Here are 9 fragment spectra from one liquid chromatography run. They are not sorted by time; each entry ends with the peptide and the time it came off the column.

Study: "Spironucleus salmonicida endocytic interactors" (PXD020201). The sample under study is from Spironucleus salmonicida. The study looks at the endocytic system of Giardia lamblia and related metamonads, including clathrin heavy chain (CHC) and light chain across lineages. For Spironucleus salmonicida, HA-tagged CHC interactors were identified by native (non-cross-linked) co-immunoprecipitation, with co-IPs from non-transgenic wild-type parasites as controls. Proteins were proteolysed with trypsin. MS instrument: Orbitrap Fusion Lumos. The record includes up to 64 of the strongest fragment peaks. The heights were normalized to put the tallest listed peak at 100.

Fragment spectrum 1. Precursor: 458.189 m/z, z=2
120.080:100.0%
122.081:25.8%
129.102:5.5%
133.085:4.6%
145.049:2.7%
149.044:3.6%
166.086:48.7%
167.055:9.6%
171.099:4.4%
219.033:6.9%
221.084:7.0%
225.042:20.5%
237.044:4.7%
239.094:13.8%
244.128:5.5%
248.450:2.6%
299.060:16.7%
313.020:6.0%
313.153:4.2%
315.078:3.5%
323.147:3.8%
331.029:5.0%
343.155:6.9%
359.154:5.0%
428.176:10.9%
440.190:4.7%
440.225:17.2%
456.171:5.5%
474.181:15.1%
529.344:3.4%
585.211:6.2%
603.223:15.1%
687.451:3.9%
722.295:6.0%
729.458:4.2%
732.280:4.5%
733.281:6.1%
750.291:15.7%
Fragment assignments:
120.080: Imm-F
166.086: y1
750.291: b6
603.223: b5
474.181: b4
585.211: b5-H2O
722.295: a6
456.171: b4-H2O
244.128: b2
359.154: b3
732.280: b6-H2O
313.153: y2
What it could be:
- KDDDEFF	confident, 99%
Eluted at 25.8 min

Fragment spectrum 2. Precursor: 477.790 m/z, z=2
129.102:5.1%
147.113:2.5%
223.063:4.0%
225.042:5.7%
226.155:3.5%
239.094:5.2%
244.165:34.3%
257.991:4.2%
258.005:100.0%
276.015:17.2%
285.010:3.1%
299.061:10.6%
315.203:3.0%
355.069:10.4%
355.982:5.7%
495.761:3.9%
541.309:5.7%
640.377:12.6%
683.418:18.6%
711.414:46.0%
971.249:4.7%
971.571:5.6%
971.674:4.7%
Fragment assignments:
711.414: b7
244.165: y2
683.418: a7
640.377: b6
541.309: b5
129.102: y1-H2O
226.155: y2-H2O
315.203: y3
147.113: y1
What it could be:
- STRPVVAPK	confident, 99%
Eluted at 14.2 min

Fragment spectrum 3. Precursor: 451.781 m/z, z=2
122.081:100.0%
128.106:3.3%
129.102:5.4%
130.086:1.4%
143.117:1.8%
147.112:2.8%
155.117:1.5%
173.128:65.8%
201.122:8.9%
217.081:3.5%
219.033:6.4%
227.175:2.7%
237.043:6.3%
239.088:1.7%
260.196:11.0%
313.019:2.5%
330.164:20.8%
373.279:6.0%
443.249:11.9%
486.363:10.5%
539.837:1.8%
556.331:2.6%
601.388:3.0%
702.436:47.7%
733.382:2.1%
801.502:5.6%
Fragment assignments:
173.128: a2
702.436: y6
330.164: int(TDI)
443.249: int(TDIL)
260.196: y2
486.363: y4
201.122: b2
373.279: y3
801.502: y7
129.102: y1-H2O
217.081: int(TD)
601.388: y5
147.112: y1
227.175: int(IL)
130.086: y1-NH3
What it could be:
- TVTDILLK	confident, 99%
Eluted at 26.9 min

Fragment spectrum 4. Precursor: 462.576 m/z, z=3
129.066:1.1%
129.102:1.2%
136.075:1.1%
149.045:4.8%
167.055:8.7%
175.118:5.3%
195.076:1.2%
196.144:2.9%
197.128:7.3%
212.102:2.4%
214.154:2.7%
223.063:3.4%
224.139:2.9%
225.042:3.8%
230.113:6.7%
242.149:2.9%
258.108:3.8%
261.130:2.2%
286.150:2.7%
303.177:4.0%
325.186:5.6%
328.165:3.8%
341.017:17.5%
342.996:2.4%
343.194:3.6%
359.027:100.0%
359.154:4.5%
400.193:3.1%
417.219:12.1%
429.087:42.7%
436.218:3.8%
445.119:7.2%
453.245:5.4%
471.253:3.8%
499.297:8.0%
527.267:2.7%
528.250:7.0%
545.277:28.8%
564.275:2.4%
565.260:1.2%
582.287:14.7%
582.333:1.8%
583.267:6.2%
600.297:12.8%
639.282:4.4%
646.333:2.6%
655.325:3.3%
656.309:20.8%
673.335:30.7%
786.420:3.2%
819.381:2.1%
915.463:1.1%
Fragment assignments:
673.335: y5
545.277: y4
656.309: y5-NH3
582.287: b5-H2O
600.297: b5
417.219: y3
528.250: y4-NH3
230.113: int(TQ)
583.267: b5-NH3
325.186: b3-H2O
453.245: b4-H2O
175.118: y1
359.154: int(TQE)
303.177: y2
471.253: b4
258.108: int(QE)
343.194: b3
786.420: y6
400.193: y3-NH3
242.149: b2
224.139: b2-H2O
214.154: a2
527.267: y4-H2O
286.150: y2-NH3
564.275: y9-NH3++
212.102: int(TQ-H2O)
915.463: y7
What it could be:
- QLTQEIQQNQR	confident, 99%
Eluted at 16.9 min

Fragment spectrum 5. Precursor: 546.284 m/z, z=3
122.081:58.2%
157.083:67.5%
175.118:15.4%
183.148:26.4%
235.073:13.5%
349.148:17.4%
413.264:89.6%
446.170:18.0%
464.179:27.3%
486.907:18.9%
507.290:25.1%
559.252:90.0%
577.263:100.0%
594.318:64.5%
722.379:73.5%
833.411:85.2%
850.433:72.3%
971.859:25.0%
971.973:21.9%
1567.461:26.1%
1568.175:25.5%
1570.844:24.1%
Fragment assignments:
577.263: b5
559.252: b5-H2O
833.411: y7-NH3
722.379: y6
850.433: y7
594.318: y5
464.179: b4
507.290: y4
446.170: b4-H2O
349.148: int(SFN)
235.073: b2
What it could be:
- SM[+15.9949]QTLPIQQSFNVK	confident, 99%
Eluted at 26.2 min

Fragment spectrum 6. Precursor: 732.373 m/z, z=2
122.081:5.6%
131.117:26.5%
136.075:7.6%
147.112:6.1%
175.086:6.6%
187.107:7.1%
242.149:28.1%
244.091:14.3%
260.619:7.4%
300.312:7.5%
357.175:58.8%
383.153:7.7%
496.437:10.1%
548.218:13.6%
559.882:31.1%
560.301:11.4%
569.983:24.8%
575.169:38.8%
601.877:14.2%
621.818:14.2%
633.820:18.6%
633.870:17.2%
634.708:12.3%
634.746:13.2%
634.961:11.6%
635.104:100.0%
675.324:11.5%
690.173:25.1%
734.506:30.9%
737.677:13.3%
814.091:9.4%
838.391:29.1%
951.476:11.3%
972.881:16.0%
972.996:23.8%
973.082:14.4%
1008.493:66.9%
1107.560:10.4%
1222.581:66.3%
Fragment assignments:
1008.493: y9
1222.581: y11
357.175: b3
838.391: y7
242.149: b2
675.324: y6
560.301: y5
951.476: y8
1107.560: y10
136.075: Imm-Y
147.112: y1
What it could be:
- LQDVGLYDAQDVK	confident, 99%
Eluted at 24.0 min

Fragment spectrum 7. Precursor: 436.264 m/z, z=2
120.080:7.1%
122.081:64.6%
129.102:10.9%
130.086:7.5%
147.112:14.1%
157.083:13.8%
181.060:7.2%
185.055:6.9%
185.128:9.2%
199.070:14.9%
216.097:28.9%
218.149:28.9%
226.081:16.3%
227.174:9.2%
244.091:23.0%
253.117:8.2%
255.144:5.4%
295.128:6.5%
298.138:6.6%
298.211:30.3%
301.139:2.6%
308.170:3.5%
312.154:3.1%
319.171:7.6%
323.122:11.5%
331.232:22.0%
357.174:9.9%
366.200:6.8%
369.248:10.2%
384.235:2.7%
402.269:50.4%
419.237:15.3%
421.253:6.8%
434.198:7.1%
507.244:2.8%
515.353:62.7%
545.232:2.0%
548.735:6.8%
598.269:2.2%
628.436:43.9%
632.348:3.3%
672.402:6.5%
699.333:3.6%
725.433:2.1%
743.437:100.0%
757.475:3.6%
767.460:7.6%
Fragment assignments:
515.353: y5
402.269: y4
628.436: y6
298.211: int(LIA)
218.149: y2
216.097: a2
244.091: b2
331.232: y3
226.081: b2-H2O
147.112: y1
129.102: y1-H2O
369.248: int(IAIA)
357.174: b3
227.174: int(LI)
185.128: int(IA)
130.086: y1-NH3
757.475: y7
What it could be:
- NELIAIAK	confident, 99%
Eluted at 24.0 min

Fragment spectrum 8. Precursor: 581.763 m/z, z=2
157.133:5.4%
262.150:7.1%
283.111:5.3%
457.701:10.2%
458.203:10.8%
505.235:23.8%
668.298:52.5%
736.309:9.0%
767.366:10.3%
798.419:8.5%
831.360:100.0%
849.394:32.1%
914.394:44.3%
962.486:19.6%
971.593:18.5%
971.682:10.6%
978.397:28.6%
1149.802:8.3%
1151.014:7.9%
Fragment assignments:
831.360: y6
668.298: y5
914.394: y7-CH4SO
978.397: y7
505.235: y4
262.150: y2
157.133: a2
What it could be:
- ALM[+15.9949]YYNESR	confident, 99%
Eluted at 18.3 min

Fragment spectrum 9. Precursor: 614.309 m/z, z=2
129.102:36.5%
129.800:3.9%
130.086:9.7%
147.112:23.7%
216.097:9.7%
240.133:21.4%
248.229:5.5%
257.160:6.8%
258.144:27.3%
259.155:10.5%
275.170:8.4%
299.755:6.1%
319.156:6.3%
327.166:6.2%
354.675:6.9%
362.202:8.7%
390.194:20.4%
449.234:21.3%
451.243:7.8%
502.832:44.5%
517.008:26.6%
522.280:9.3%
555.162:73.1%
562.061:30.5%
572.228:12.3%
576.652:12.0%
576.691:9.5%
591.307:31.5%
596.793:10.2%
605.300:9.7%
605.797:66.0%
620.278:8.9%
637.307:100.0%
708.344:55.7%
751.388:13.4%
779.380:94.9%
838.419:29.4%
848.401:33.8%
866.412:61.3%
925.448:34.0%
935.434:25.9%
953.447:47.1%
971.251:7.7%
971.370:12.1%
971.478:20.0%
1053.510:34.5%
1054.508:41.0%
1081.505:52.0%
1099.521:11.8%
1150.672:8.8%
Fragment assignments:
637.307: b5
779.380: b7
605.797: parent-NH3++
866.412: b8
708.344: b6
1081.505: b10
953.447: b9
1054.508: a10 isotope
129.102: y1-H2O
1053.510: a10
925.448: a9
848.401: b8-H2O
591.307: y6
838.419: a8
258.144: y2-NH3
935.434: b9-H2O
147.112: y1
449.234: y4
390.194: b7++
751.388: a7
216.097: int(SQ)
605.300: parent-H2O++
130.086: y1-NH3
522.280: b4
620.278: b5-NH3
362.202: y3
275.170: y2
451.243: b3
354.675: b6++
257.160: y2-H2O
319.156: b5++
What it could be:
- RFFADAASSQK	confident, 99%
Eluted at 18.6 min